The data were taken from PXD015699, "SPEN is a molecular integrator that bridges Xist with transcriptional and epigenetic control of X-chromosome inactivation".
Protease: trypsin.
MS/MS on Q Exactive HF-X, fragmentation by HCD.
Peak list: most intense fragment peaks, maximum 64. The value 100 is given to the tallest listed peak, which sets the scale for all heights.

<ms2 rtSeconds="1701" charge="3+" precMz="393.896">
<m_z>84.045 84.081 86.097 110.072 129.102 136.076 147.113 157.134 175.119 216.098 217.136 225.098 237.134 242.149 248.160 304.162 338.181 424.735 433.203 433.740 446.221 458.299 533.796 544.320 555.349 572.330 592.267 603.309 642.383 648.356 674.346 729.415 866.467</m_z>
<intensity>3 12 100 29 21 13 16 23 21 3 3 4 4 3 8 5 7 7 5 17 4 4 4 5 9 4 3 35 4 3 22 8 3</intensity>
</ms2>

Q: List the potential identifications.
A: ITVHSSPPLTK (firm, 99%)

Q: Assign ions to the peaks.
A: immonium L/I = 86.10, immonium H = 110.07, y1-18 = 129.10, y8(2+) = 433.74, y1 = 147.11, immonium K-17 = 84.08, y5 = 555.35, y2 = 248.16, y7 = 729.42, y8-18(2+) = 424.74, TVH internal = 338.18, b6-18(2+) = 304.16, VH internal = 237.13, y4 = 458.30, y6 = 642.38, y10(2+) = 533.80, HS internal = 225.10, y8 = 866.47
Probably mixed in: LAGIEER (2+), giving y1 = 175.12, b3 = 242.15, y3 = 433.20, y5 = 603.31, y6 = 674.35